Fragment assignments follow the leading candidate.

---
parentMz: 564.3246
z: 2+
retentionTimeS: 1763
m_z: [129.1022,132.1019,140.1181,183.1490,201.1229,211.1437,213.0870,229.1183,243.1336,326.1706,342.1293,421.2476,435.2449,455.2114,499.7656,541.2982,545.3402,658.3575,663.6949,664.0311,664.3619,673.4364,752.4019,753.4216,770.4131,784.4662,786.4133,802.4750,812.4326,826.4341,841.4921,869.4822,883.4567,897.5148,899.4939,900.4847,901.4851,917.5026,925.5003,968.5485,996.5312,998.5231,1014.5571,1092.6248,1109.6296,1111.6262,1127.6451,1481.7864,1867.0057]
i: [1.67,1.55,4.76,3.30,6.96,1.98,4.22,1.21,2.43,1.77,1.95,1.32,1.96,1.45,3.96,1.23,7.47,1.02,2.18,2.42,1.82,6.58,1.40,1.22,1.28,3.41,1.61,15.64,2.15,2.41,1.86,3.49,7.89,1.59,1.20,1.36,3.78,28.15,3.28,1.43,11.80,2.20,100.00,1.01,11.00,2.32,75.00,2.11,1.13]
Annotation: y1 at 132.1019, y5 at 545.3402, y6 at 673.4364, y7 at 802.4750, y8 at 917.5026, y9 at 1014.5571, b2 at 211.1437, b3 at 326.1706, b4 at 455.2114, b7 at 826.4341, b8 at 925.5003, y7-H2O at 784.4662, y8-H2O at 899.4939, y8-NH3 at 900.4847, a2 at 183.1490, a8 at 897.5148, precursor at 1127.6451, PD internal at 213.0870, PDE internal at 342.1293
Best hit: LPDEKSRVAI
Estimated confidence: secure, 99%
Modified residues: none
Chemical formula: C49H86N14O16
Theoretical neutral mass: 1126.6346 Da
Precursor error: +0.0 ppm
Protein match: Transitional endoplasmic reticulum ATPase (VCP, P55072)
Residues: 647-656
Species: Homo sapiens
Precursor neutral mass: 1126.635 Da
Stretches of unproven order: S6-R7

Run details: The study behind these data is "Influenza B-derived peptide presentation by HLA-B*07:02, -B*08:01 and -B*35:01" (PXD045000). The analysed material came from Homo sapiens. Recorded for this sample: strain: C1R.B*07:02; material: B-lymphoblastoid cells; genotype: transfected with HLA-B*07:02; treatment: uninfected; extract: HLA class I peptides immunopurified with W6/32 antibody; fraction: pool 3. Digestion enzyme: none used. MS instrument: Q Exactive.